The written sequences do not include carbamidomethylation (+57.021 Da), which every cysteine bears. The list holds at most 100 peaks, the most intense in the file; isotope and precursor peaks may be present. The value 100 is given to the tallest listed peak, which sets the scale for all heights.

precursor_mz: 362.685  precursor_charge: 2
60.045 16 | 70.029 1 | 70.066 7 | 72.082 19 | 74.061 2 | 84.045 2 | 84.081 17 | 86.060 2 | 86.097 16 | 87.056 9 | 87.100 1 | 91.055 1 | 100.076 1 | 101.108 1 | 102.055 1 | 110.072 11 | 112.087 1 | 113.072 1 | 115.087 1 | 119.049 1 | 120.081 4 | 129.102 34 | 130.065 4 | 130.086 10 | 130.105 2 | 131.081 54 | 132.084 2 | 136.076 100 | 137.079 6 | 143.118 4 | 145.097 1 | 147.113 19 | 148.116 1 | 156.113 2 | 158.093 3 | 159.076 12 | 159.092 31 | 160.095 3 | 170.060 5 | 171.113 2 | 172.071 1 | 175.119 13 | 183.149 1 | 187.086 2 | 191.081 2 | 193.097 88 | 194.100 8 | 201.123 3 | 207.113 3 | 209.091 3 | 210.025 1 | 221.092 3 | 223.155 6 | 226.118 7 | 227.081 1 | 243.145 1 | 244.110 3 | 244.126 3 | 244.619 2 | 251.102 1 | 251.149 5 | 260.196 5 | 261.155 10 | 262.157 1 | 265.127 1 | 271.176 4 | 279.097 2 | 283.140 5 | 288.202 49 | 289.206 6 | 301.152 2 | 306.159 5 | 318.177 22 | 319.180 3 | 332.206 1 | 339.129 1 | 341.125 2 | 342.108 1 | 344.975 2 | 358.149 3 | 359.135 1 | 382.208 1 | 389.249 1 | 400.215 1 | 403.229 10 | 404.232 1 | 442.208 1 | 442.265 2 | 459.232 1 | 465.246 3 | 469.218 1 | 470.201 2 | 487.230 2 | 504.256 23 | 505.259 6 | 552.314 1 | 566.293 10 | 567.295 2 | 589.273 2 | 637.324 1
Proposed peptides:
1. SATFNGK | 80%
2. SATFGNK | 15%
Neutral mass: 723.355 Da
Identified fragments for the leading candidate:
131.081  a2
129.102  y1-H2O
318.177  y3
147.113  y1
84.081  imm(K-NH3)
60.045  a1
159.076  b2
130.086  y1-NH3
566.293  y5
87.056  imm(N)
120.081  imm(F)
465.246  y4
319.180  y3+i
567.295  y5+i
301.152  y3-NH3
132.084  a2+i
74.061  imm(T)
130.105  y1-H2O+i
101.108  imm(K)
637.324  y6
148.116  y1+i

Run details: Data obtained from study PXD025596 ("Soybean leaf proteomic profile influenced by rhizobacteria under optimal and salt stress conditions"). The specimen is from Glycine max. Sample details: material: leaf; setting: growth chamber, vermiculite; time: 28 days after planting. Enzyme: trypsin. The peptides were measured on Q Exactive HF.